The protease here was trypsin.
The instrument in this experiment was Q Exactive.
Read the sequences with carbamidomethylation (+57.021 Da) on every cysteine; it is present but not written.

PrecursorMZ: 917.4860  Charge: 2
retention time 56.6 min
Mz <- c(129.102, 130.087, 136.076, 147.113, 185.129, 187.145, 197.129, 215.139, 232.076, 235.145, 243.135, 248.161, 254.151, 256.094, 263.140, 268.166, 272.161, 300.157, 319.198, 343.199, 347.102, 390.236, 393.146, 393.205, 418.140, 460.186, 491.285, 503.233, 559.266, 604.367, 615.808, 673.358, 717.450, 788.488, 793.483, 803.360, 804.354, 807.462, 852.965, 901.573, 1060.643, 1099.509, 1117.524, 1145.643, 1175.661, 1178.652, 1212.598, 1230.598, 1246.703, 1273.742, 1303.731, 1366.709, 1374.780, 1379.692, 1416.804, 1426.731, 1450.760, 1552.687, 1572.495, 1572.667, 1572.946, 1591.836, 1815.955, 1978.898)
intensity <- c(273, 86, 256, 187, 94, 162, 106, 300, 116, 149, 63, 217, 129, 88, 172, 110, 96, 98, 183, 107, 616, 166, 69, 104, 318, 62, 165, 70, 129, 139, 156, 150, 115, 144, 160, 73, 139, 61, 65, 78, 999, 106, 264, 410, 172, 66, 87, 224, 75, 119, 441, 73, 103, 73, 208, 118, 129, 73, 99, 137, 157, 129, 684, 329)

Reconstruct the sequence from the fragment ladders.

The neutral mass is 1832.957 Da for the 2+ precursor at m/z 917.4860.

With water plus a proton (19.018) as the starting point, the y ladder from the C-terminus reads:
y1 147.113: +128.095 = K
y2 248.161: +101.048 = T
y3 319.198: +71.037 = A
y4 390.236: +71.038 = A
y5 491.285: +101.049 = T
y6 604.367: +113.082 = L/I
y7 717.450: +113.083 = L/I
y8 788.488: +71.038 = A
y9 901.573: +113.085 = L/I
y11 1145.643: +244.070 = a gap (could be D + E, or M(+15.99) + P, in either order)
y12 1273.742: +128.099 = K
y13 1374.780: +101.038 = T
y15 1591.836: +217.056 = a gap (could be C(+57.02) + G, in either order)
Gap from the last y ion to MH+: 242.13 = a gap (could be E + L/I, or K + N, in either order)

b ladder, starting at 1.007 for a proton, read from the N-terminus:
b2 243.135: +242.128 = a gap (could be E + L/I, or K + N, in either order)
b3 300.157: +57.022 = G
b4 460.186: +160.029 = C(+57.02)
b? 804.354: +344.168 = residues left unassigned
b? 1117.524: +313.170 = residues left unassigned
b? 1230.598: +113.074 = L/I

From b 804.354, y 1145.643 and the neutral mass: 115.03 = D
From b 804.354, y 901.573 and the neutral mass: 129.04 = E

These singly charged ions give only part of the sequence: <gap 242.128>GCTKDELALLTAATK. Each L may be isoleucine.

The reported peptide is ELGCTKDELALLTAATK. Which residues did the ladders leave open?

Gap 242.128 -> EL (242.127)
Calculated mass 1832.955 Da; observed 1832.957 Da.

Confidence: near certain, 99%
Marked peaks: [(129.102, "y1-H2O"), (130.087, "y1-NH3"), (147.113, "y1"), (215.139, "a2"), (243.135, "b2"), (248.161, "y2"), (272.161, "a3"), (300.157, "b3"), (319.198, "y3"), (390.236, "y4"), (460.186, "b4"), (491.285, "y5"), (559.266, "b10^2"), (604.367, "y6"), (615.808, "b11^2"), (717.450, "y7"), (788.488, "y8"), (804.354, "b7"), (852.965, "y16^2"), (901.573, "y9"), (1099.509, "b10-H2O"), (1117.524, "b10"), (1145.643, "y11"), (1212.598, "b11-H2O"), (1230.598, "b11"), (1273.742, "y12"), (1374.780, "y13"), (1426.731, "b13-H2O"), (1591.836, "y15")]